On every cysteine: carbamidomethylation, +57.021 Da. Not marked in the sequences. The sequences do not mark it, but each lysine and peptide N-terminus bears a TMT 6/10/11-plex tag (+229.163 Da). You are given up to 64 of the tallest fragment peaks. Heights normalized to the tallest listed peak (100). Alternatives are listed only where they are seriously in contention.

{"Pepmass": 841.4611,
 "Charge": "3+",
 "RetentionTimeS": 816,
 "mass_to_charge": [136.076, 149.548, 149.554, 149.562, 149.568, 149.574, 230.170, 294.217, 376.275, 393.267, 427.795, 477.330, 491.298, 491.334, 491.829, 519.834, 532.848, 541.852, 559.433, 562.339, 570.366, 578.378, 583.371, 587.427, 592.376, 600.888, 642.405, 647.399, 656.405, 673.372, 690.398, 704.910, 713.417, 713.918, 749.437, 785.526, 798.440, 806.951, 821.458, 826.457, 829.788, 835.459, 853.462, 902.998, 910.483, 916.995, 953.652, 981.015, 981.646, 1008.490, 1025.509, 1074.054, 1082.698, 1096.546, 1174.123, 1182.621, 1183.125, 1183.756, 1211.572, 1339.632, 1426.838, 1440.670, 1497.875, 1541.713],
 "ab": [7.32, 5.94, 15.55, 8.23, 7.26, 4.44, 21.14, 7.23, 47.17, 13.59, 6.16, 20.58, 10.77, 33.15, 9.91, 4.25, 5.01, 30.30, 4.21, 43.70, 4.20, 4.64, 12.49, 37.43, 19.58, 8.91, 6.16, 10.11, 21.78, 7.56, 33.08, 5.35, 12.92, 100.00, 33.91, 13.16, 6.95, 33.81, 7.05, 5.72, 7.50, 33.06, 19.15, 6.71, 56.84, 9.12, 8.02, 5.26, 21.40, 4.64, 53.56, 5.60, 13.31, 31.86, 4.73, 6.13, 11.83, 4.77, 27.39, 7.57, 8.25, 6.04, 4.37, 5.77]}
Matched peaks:
| m/z | ion |
|---|---|
| 376.275 | y_1 |
| 491.298 | y_2 |
| 562.339 | y_3 |
| 690.398 | y_4 |
| 853.462 | y_5 |
| 910.483 | y_6 |
| 1025.509 | y_7 |
| 1096.546 | y_8 |
| 1211.572 | y_9 |
| 1339.632 | y_10 |
| 1440.670 | y_11 |
| 1541.713 | y_12 |
| 587.427 | b_1 |
| 294.217 | b_1²⁺ |
| 785.526 | b_3 |
| 393.267 | b_3²⁺ |
| 981.646 | b_5 |
| 1082.698 | b_6 |
| 541.852 | b_6²⁺ |
| 592.376 | b_7²⁺ |
| 656.405 | b_8²⁺ |
| 1426.838 | b_9 |
| 713.918 | b_9²⁺ |
| 1497.875 | b_10 |
| 749.437 | b_10²⁺ |
| 806.951 | b_11²⁺ |
| 835.459 | b_12²⁺ |
| 916.995 | b_13²⁺ |
| 981.015 | b_14²⁺ |
| 1074.054 | b_16²⁺ |
| 673.372 | y_4-NH3 |
| 1008.490 | y_7-NH3 |
| 532.848 | b_6-H2O²⁺ |
| 583.371 | b_7-H2O²⁺ |
| 647.399 | b_8-H2O²⁺ |
| 704.910 | b_9-H2O²⁺ |
| 798.440 | b_11-NH3²⁺ |
| 826.457 | b_12-H2O²⁺ |
| 559.433 | a_1 |
| 953.652 | a_5 |
| 136.076 | immonium Y |
| 230.170 | intact tag |
What it could be: {"KPTPVTTQDAN(deam)GYQADK": "99%"}
Monoisotopic mass: 2521.3633 Da
Precursor mass error: -0.7 ppm
Explained intensity: 81%
Backbone bonds with an ion: 14 of 16
Source protein: Putative Ap-1-like transcription factor (CTHT_0041340, G0SA83)
Protein's organism: Chaetomium thermophilum
Measured neutral mass: 2521.361 Da
Order not shown by the fragments: P2-T3, P4-V5

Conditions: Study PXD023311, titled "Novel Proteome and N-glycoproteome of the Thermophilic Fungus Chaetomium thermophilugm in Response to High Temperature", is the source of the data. The sample derives from Thermochaetoides thermophila. The sample was digested using trypsin. The peptide ions were fragmented by HCD; the mass spectrometer was Q Exactive Plus.